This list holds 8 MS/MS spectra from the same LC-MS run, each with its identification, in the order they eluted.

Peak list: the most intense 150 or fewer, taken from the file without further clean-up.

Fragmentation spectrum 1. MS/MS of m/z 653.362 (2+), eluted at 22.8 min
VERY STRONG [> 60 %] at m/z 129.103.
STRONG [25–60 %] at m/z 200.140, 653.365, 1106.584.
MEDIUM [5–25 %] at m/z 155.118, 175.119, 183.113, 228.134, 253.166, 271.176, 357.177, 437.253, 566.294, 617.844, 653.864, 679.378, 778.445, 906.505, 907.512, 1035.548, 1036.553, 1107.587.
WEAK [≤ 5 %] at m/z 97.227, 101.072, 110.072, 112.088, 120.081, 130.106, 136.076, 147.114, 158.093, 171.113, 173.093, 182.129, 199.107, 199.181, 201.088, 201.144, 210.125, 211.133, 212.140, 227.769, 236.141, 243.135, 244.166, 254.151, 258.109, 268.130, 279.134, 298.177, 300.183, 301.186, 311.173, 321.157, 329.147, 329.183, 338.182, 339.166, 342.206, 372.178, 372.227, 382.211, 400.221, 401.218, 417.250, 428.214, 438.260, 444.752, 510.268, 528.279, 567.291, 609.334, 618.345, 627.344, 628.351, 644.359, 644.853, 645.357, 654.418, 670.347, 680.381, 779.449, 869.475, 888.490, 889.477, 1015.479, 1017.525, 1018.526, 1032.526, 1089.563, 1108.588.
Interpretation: AKAEQVLEVYR - confident
Modifications: none
Monoisotopic mass: 1304.7089 Da
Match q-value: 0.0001
Neutral mass: 1304.709 Da
Matched peaks:
ion	m/z
imm. Q	101.072
imm. R-NH3	112.088
imm. Y	136.076
y1-NH3	158.093
internal-AE-CO	173.093
y1	175.119
b2-H2O	182.129
b2-NH3	183.113
b2	200.140
internal-AE	201.088
b2 iso1	201.144
internal-QV	228.134
internal-LE	243.135
b3-H2O	253.166
b3-NH3	254.151
internal-EQ	258.109
b3	271.176
internal-KAE-H2O	311.173
y2-NH3	321.157
internal-AEQ	329.147
internal-KAE	329.183
y2	338.182
internal-EQV-H2O	339.166
internal-EQV	357.177
a4	372.227
b4-H2O	382.211
b4	400.221
internal-AEQV	428.214
y3	437.253
y3 iso1	438.260
y7-H2O^2	444.752
b5-H2O	510.268
b5	528.279
y4	566.294
b6-H2O	609.334
y10^2	617.844
y10^2 iso1	618.345
b6	627.344
b6 iso1	628.351
precursor-H2O^2	644.359
precursor-NH3^2	644.853
precursor-NH3^2 iso1	645.357
precursor^2	653.365
precursor^2 iso1	653.864
y5	679.378
y5 iso1	680.381
y6	778.445
y6 iso1	779.449
b8	869.475
y7-H2O	888.490
y7-NH3	889.477
y7	906.505
y7 iso1	907.512
y8	1035.548
y8 iso1	1036.553
y9-NH3	1089.563
y9	1106.584
y9 iso1	1107.587
y9 iso2	1108.588

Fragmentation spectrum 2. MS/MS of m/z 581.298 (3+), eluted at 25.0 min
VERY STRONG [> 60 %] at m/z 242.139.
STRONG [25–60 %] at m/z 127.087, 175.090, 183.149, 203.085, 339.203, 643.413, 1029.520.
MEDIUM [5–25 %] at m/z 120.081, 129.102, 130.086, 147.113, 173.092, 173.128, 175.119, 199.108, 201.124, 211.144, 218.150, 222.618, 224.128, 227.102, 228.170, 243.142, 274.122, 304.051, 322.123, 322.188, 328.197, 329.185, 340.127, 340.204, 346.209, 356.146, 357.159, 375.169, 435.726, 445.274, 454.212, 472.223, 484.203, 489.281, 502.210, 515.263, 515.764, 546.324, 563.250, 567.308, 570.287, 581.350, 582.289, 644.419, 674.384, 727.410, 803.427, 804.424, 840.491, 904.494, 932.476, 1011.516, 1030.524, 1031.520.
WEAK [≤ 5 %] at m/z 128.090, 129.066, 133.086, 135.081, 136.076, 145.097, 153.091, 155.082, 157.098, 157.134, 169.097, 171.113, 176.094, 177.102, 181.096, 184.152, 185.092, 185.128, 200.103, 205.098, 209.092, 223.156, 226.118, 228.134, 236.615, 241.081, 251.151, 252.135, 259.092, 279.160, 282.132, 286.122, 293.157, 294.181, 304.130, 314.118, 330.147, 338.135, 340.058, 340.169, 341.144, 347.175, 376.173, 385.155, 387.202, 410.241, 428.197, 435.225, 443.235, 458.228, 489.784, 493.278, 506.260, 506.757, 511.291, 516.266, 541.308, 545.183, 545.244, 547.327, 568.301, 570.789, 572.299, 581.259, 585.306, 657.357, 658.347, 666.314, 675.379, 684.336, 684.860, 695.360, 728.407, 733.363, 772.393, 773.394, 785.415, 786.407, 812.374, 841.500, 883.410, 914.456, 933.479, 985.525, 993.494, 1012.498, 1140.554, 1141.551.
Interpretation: AMATPIQPEEQTVQAK - confident
Modifications: none
Monoisotopic mass: 1740.8716 Da
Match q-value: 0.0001
Neutral mass: 1740.872 Da
Matched peaks:
ion	m/z
y1-H2O	129.102
y1-NH3	130.086
y1	147.113
a2	175.090
a2 iso1	176.094
y2-NH3	201.124
b2	203.085
y2	218.150
b3	274.122
internal-MAT-H2O	286.122
internal-MAT	304.130
y3-H2O	328.197
y3-NH3	329.185
internal-PEE-H2O	338.135
internal-PIQ	339.203
y3	346.209
a4	347.175
internal-PEE	356.146
b4-H2O	357.159
b4	375.169
b4 iso1	376.173
y4	445.274
b5-H2O	454.212
y8-NH3^2	458.228
b5	472.223
internal-QPEE	484.203
y9-H2O^2	506.260
y9-H2O^2 iso1	506.757
y9^2	515.263
y9^2 iso1	515.764
y9^2 iso2	516.266
y5	546.324
y5 iso1	547.327
y10-H2O^2	570.287
y10-H2O^2 iso1	570.789
b6	585.306
y6-NH3	657.357
y6	674.384
b7-H2O	695.360
y7-H2O	785.415
y7-NH3	786.407
y7	803.427
y7 iso1	804.424
y8-H2O	914.456
y8	932.476
y8 iso1	933.479
y9-H2O	1011.516
y9-NH3	1012.498
y9	1029.520
y9 iso1	1030.524
y9 iso2	1031.520
y10-NH3	1140.554
y10-NH3 iso1	1141.551

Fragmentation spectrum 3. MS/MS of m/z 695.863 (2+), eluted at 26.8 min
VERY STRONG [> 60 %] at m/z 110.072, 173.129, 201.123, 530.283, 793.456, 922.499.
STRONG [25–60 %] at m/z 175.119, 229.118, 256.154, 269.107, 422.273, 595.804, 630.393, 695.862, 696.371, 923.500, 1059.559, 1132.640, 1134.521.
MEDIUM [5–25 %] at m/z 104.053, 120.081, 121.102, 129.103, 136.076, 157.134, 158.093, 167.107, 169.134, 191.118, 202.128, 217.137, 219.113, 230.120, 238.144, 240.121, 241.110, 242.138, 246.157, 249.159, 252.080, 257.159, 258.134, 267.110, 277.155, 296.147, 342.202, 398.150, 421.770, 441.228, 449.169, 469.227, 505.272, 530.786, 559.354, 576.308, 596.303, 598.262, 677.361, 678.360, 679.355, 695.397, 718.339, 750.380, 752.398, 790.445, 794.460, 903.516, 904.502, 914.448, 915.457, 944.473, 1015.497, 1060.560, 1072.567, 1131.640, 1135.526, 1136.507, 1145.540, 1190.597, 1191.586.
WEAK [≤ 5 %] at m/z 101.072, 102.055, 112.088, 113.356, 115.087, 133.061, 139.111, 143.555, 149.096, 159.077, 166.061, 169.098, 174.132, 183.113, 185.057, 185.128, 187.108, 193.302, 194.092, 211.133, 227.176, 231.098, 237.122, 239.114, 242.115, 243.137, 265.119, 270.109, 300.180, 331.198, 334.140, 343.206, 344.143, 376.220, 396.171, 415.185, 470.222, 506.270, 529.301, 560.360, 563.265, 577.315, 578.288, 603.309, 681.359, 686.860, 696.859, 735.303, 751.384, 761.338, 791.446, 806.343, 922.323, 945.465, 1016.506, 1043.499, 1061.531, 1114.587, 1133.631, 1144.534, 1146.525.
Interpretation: TVMHEYAGTLIR - confident
Modifications: none
Monoisotopic mass: 1389.7075 Da
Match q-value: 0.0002
Neutral mass: 1389.711 Da
Matched peaks:
ion	m/z
imm. E	102.055
imm. M	104.053
imm. H	110.072
imm. R-NH3	112.088
imm. Y	136.076
y1-NH3	158.093
internal-GT	159.077
a2	173.129
a2 iso1	174.132
y1	175.119
b2-H2O	183.113
b2	201.123
b2 iso1	202.128
internal-LI	227.176
internal-HE-CO	239.114
internal-MH-CO	241.110
internal-MH-CO iso1	242.115
internal-HE	267.110
internal-MH	269.107
internal-MH iso1	270.109
internal-MHE	398.150
a4	441.228
b4	469.227
y9^2	530.283
y9^2 iso1	530.786
y5	559.354
y5 iso1	560.360
y10^2	595.804
y10^2 iso1	596.303
b5	598.262
y6	630.393
precursor-H2O^2	686.860
precursor^2	695.862
y7	793.456
y7 iso1	794.460
y8	922.499
y8 iso1	923.500
y9	1059.559
y9 iso1	1060.560
y10	1190.597

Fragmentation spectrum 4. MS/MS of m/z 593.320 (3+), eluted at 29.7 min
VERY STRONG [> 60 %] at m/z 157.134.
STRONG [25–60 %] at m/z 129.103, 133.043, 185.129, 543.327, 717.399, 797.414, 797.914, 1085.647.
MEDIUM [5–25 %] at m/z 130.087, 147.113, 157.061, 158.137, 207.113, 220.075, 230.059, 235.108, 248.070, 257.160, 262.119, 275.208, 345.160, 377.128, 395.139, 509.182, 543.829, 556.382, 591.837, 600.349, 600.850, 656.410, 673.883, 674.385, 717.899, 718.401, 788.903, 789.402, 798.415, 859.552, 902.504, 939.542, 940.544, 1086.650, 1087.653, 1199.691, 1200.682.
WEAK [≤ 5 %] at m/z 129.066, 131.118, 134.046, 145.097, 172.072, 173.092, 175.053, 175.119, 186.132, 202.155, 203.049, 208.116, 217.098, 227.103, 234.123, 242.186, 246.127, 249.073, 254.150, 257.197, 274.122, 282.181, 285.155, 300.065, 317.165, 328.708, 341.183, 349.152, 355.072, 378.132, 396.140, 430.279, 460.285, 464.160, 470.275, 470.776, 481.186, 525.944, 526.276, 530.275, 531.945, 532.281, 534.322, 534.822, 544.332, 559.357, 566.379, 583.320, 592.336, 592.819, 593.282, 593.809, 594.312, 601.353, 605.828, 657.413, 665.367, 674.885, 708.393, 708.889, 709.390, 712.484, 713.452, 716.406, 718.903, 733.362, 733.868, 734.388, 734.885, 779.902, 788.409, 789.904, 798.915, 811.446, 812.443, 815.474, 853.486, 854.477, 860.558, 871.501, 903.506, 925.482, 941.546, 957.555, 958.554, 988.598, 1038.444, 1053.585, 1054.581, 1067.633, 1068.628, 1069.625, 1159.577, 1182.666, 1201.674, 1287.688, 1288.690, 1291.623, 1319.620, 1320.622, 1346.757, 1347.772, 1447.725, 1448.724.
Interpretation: ALC[Carbamidomethyl]SFNPEFRPALKK - confident
Modifications: carbamidomethylation on C3
Monoisotopic mass: 1776.9345 Da
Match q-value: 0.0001
Neutral mass: 1776.938 Da
Matched peaks:
ion	m/z
y1-H2O	129.103
y1-NH3	130.087
imm. C(cam)	133.043
imm. C(cam) iso1	134.046
y1	147.113
a2	157.134
a2 iso1	158.137
b2	185.129
b2 iso1	186.132
internal-SF-CO	207.113
internal-SF-CO iso1	208.116
internal-SF-H2O	217.098
internal-C[Carbamidomethyl]S-CO	220.075
internal-PE	227.103
internal-C[Carbamidomethyl]S-H2O	230.059
internal-FN-CO	234.123
internal-SF	235.108
internal-LK	242.186
internal-LC[Carbamidomethyl]-CO	246.127
internal-C[Carbamidomethyl]S	248.070
internal-C[Carbamidomethyl]S iso1	249.073
y2-H2O	257.197
internal-FN	262.119
internal-LC[Carbamidomethyl]	274.122
y2	275.208
internal-PAL	282.181
a3	317.165
b3	345.160
internal-SFN	349.152
internal-C[Carbamidomethyl]SF-H2O	377.128
internal-C[Carbamidomethyl]SF-H2O iso1	378.132
internal-C[Carbamidomethyl]SF	395.139
internal-C[Carbamidomethyl]SF iso1	396.140
y7^2	430.279
internal-C[Carbamidomethyl]SFN	509.182
internal-PEFR	530.275
y13^3	531.945
y13^3 iso1	532.281
y9-H2O^2	534.322
y9-H2O^2 iso1	534.822
y9^2	543.327
y9^2 iso1	543.829
y9^2 iso2	544.332
y5	556.382
y10^2	600.349
y10^2 iso1	600.850
y10^2 iso2	601.353
y11-NH3^2	665.367
y11^2	673.883
y11^2 iso1	674.385
y11^2 iso2	674.885
y12-H2O^2	708.393
y12-NH3^2	708.889
y12-NH3^2 iso1	709.390
y6	712.484
y12^2	717.399
y12^2 iso1	717.899
y12^2 iso2	718.401
y12^2 iso3	718.903
y13-H2O^2	788.409
y13-NH3^2	788.903
y13-NH3^2 iso1	789.402
y13-NH3^2 iso2	789.904
y13^2	797.414
y13^2 iso1	797.914
y13^2 iso2	798.415
y13^2 iso3	798.915
y7	859.552
y7 iso1	860.558
y8	988.598
y9-H2O	1067.633
y9-NH3	1068.628
y9-NH3 iso1	1069.625
y9	1085.647
y9 iso1	1086.650
y9 iso2	1087.653
y10-NH3	1182.666
y10	1199.691
a11	1291.623
b11	1319.620
b11 iso1	1320.622
y11	1346.757
y11 iso1	1347.772

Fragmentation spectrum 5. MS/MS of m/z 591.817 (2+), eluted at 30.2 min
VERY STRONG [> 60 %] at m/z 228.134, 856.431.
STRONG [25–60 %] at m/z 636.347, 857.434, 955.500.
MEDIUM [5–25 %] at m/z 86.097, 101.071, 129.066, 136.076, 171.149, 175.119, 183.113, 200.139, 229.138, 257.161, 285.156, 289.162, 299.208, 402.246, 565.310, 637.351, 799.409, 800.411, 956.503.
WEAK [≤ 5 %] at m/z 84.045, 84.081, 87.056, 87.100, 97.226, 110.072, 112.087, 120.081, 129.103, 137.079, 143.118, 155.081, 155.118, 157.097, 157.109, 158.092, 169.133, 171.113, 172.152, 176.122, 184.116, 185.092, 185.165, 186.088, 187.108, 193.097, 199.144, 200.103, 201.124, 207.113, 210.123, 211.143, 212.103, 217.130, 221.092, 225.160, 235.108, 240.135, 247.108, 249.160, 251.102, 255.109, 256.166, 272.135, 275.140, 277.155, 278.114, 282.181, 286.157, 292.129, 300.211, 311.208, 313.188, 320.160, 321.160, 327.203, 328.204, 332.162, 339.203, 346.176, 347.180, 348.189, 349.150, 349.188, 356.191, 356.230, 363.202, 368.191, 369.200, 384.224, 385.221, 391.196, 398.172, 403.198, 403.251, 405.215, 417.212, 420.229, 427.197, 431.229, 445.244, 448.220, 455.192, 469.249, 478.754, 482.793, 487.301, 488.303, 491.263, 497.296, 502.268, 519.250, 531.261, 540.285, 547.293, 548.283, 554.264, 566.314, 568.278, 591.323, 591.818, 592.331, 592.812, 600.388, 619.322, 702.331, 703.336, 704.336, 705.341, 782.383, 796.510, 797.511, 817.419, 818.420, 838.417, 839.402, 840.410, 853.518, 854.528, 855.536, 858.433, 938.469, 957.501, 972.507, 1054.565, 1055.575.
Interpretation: GAVVGYAYLNR - confident
Modifications: none
Monoisotopic mass: 1181.6193 Da
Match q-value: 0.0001
Neutral mass: 1181.619 Da
Matched peaks:
ion	m/z
imm. L/I	86.097
imm. N	87.056
imm. L/I iso1	87.100
a2	101.071
imm. R-NH3	112.087
b2	129.066
internal-VG-CO	129.103
imm. Y	136.076
imm. Y iso1	137.079
internal-AV-CO	143.118
internal-VG	157.097
y1-H2O	157.109
y1-NH3	158.092
internal-AV	171.113
internal-VV-CO	171.149
internal-VV-CO iso1	172.152
y1	175.119
y1 iso1	176.122
internal-GY-CO	193.097
internal-VV	199.144
a3	200.139
internal-YA-CO	207.113
b3-H2O	210.123
internal-GY	221.092
b3	228.134
b3 iso1	229.138
internal-YA	235.108
internal-YL-CO	249.160
internal-VVG	256.166
y2-NH3	272.135
internal-YL	277.155
y2	289.162
internal-GYA	292.129
a4	299.208
a4 iso1	300.211
internal-VGY	320.160
b4	327.203
b4 iso1	328.204
a5	356.230
b5	384.224
y3-NH3	385.221
internal-YLN	391.196
internal-YAY	398.172
y3	402.246
y3 iso1	403.251
internal-GYAY	455.192
b6	547.293
y4-NH3	548.283
y4	565.310
y4 iso1	566.314
precursor^2	591.818
y5-NH3	619.322
y5	636.347
y5 iso1	637.351
y6-NH3	782.383
y6	799.409
y6 iso1	800.411
y7-NH3	839.402
y7-NH3 iso1	840.410
y7	856.431
y7 iso1	857.434
y7 iso2	858.433
y8-NH3	938.469
y8	955.500
y8 iso1	956.503
y8 iso2	957.501
y9	1054.565
y9 iso1	1055.575

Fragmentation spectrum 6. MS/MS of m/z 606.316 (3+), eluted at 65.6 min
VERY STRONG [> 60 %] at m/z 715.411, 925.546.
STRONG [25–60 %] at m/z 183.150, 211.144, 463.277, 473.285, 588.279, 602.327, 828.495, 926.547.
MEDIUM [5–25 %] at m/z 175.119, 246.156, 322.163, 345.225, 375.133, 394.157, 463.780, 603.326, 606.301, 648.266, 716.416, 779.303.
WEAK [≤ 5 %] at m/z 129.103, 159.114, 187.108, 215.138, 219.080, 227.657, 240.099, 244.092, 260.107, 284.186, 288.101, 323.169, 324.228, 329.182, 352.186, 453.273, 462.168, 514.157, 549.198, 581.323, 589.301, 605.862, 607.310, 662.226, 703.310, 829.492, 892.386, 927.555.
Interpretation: VSSMQDMIPLLEQVAR - confident
Modifications: none
Monoisotopic mass: 1815.9223 Da
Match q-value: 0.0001
Neutral mass: 1815.926 Da
Matched peaks:
ion	m/z
a2	159.114
y1	175.119
internal-IP-CO	183.150
b2	187.108
internal-IP	211.144
internal-SM	219.080
internal-QD	244.092
y2	246.156
internal-MQ	260.107
internal-IPL	324.228
y3	345.225
internal-MQD	375.133
internal-PLLE	453.273
internal-SMQD	462.168
y8^2	463.277
y8^2 iso1	463.780
y4	473.285
y5	602.327
y5 iso1	603.326
b6	648.266
y6	715.411
y6 iso1	716.416
b7	779.303
y7	828.495
y7 iso1	829.492
b8	892.386
y8	925.546
y8 iso1	926.547
y8 iso2	927.555

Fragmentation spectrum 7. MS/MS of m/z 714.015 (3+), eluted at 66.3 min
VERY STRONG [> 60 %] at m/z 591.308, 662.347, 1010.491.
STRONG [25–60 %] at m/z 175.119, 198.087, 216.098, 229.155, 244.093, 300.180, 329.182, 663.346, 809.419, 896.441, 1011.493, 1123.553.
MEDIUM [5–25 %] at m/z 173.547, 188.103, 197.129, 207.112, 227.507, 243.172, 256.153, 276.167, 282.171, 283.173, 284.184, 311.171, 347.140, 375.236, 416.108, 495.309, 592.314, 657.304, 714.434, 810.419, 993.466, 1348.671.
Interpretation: NTINTMVDQLNSFASEVTR - confident
Modifications: none
Monoisotopic mass: 2139.0266 Da
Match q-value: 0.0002
Neutral mass: 2139.023 Da
Matched peaks:
ion	m/z
y1	175.119
a2	188.103
b2-H2O	198.087
b2	216.098
internal-DQ	244.093
y2	276.167
b3-H2O	311.171
b3	329.182
internal-NTM	347.140
y3	375.236
y5	591.308
y5 iso1	592.314
b6-H2O	657.304
y6	662.347
y6 iso1	663.346
y7	809.419
y7 iso1	810.419
y8	896.441
y9-NH3	993.466
y9	1010.491
y9 iso1	1011.493

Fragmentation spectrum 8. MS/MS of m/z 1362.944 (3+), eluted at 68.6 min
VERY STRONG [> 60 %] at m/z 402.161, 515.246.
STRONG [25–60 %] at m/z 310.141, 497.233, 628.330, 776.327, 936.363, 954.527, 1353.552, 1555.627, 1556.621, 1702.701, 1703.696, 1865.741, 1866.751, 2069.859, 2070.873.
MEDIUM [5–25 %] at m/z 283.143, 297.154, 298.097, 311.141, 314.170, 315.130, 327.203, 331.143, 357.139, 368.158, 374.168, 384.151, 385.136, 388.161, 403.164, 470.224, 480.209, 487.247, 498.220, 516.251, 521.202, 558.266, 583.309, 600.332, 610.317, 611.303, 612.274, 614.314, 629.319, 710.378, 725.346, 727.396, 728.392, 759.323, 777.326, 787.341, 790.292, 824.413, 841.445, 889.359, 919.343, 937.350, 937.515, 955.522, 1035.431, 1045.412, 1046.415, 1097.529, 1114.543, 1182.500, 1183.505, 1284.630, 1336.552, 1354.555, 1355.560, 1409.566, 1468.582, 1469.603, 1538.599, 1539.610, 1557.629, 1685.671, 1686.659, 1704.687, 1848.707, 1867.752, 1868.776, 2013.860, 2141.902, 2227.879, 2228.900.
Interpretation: SNAEIIVNLC[Carbamidomethyl]VAATSTTNSAGFYFSDGNFVC[Carbamidomethyl]HQSNYQ - confident
Modifications: carbamidomethylation on C10 and carbamidomethylation on C31
Monoisotopic mass: 4085.8160 Da
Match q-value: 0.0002
Neutral mass: 4085.810 Da
Matched peaks:
ion	m/z
internal-FY-CO	283.143
internal-C[Carbamidomethyl]H	298.097
y2	310.141
internal-FY	311.141
internal-AEI	314.170
internal-NAE	315.130
internal-IVN	327.203
internal-C[Carbamidomethyl]VA	331.143
internal-GFY	368.158
a4	374.168
b4-H2O	384.151
b4-NH3	385.136
b4	402.161
b4 iso1	403.164
b5-H2O	497.233
b5-NH3	498.220
b5	515.246
b5 iso1	516.251
a6	600.332
b6-H2O	610.317
b6-NH3	611.303
b6	628.330
b7-NH3	710.378
b7	727.396
b7 iso1	728.392
y6	776.327
y6 iso1	777.326
b8-NH3	824.413
b8	841.445
y7-NH3	919.343
y7	936.363
b9-NH3	937.515
b9	954.527
b9 iso1	955.522
y8	1035.431
b10-NH3	1097.529
b10	1114.543
y9	1182.500
y9 iso1	1183.505
y11-NH3	1336.552
y11	1353.552
y11 iso1	1354.555
y11 iso2	1355.560
y12	1468.582
y13-NH3	1538.599
y13-NH3 iso1	1539.610
y13	1555.627
y13 iso1	1556.621
y13 iso2	1557.629
y14-NH3	1685.671
y14	1702.701
y14 iso1	1703.696
y14 iso2	1704.687
y15-NH3	1848.707
y15	1865.741
y15 iso1	1866.751
y15 iso2	1867.752
y17	2069.859
y17 iso1	2070.873
y19	2227.879
y19 iso1	2228.900

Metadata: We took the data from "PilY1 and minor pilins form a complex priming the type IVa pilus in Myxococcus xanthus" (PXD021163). Species of origin: Myxococcus xanthus DK 1622. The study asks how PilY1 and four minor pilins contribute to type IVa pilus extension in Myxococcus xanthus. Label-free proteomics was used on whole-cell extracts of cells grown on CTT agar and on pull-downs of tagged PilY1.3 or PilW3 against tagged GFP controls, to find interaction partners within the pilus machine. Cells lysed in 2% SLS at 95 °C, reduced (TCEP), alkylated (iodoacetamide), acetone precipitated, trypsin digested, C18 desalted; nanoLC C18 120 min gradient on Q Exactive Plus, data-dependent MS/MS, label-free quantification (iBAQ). Sample details: strain: DK1622 derivative. The sample was digested using trypsin.